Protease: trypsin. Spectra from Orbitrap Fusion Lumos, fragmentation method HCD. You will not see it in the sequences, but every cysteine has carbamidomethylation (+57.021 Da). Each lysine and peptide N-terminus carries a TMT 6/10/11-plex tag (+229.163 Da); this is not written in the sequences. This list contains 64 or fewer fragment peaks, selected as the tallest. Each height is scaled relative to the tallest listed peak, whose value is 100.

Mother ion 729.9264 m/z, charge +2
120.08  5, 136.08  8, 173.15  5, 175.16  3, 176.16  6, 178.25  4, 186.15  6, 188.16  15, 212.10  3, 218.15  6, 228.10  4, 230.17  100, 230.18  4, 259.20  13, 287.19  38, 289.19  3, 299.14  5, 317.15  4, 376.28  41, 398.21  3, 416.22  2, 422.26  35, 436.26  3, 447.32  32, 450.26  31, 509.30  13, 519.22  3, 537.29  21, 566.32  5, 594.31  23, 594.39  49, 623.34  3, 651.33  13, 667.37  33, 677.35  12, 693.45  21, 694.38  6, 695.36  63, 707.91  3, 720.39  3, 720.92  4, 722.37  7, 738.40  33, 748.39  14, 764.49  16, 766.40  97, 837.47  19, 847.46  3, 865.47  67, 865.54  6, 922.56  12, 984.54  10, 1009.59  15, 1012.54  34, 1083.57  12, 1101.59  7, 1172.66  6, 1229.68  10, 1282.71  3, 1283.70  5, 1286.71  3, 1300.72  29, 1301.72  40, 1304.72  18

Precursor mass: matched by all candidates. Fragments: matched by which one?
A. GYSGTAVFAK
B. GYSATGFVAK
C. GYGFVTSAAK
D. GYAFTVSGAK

Candidate A, GYSGTAVFAK. Matched fragment ions of the b and y series: 18 for A, 12 for B, 8 for C and 8 for D.

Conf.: 99%
Peak annotations: 230.17 (intact tag), 766.40 (b6), 865.47 (b7), 695.36 (b5), 594.39 (y3), 376.28 (y1), 287.19 (b1), 422.26 (a2), 1012.54 (b8), 667.37 (a5), 738.40 (a6), 447.32 (y2), 450.26 (b2), 594.31 (b4), 537.29 (b3), 693.45 (y4), 837.47 (a7), 764.49 (y5), 1009.59 (y8), 748.39 (b6-H2O), 509.30 (a3), 259.20 (a1), 1083.57 (b9), 677.35 (b5-H2O), 922.56 (y7), 984.54 (a8), 136.08 (immonium Y), 865.54 (y6), 1172.66 (y9), 120.08 (immonium F), 566.32 (a4), 317.15 (int(SGTA)), 720.92 (p-H2O 2+), 847.46 (b7-H2O)